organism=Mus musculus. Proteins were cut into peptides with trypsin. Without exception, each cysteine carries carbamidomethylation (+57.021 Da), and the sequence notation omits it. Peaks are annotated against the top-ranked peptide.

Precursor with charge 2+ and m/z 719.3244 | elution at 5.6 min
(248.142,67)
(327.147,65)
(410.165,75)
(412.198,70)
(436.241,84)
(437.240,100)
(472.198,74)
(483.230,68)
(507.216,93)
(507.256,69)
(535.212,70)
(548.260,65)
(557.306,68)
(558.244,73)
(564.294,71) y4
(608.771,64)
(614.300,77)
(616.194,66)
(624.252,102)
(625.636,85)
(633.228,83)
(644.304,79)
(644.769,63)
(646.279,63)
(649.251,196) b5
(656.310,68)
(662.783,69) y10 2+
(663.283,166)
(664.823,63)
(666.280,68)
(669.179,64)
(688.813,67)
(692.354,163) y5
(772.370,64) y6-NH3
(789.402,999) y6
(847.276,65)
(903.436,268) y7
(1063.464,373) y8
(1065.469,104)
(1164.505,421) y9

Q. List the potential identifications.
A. ICTCNPQQFNR
Assignment confidence: firm

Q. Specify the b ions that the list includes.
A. b5.

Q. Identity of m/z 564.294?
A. The ion at m/z 564.294 is y4, corresponding to the last 4 residues (QFNR), charge 1+.